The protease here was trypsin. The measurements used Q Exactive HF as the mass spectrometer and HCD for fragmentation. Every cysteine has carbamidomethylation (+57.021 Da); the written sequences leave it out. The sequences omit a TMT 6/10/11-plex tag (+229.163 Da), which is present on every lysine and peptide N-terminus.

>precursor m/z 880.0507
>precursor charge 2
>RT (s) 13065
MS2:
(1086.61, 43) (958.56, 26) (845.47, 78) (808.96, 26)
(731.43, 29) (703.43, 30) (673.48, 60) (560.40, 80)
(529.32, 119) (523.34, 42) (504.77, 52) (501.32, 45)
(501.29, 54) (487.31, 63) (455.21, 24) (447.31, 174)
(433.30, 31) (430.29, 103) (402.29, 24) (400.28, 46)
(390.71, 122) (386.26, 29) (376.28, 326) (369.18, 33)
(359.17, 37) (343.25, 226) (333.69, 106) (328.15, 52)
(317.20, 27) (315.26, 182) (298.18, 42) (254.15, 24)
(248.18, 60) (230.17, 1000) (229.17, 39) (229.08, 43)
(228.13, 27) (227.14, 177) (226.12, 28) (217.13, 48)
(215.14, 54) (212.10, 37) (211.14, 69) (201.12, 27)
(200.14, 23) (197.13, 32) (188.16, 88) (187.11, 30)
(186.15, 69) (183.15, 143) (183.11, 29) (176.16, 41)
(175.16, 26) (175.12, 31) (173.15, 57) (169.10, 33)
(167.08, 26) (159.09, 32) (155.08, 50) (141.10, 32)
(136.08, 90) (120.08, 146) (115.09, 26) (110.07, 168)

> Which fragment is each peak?
imm F (120.08); whole tag (230.17); a1 (315.26); b1 (343.25); int PFN (359.17); y1 (376.28); a2 (402.29); b2 (430.29); y2 (447.31); b3 (487.31); y3 (560.40); y4 (673.48); a5 (703.43); b5 (731.43); b6 (845.47); b7 (958.56); b8 (1086.61)

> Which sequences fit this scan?
ISGPFNLQLLAK
Match confidence: very high, 99%

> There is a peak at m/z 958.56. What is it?
m/z 958.56 = b7; the first 7 residues (ISGPFNL), charge 1+.

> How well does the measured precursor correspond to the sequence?
Against the calculated m/z of 880.0477, the error is +3.4 ppm.

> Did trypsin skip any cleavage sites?
No missed sites.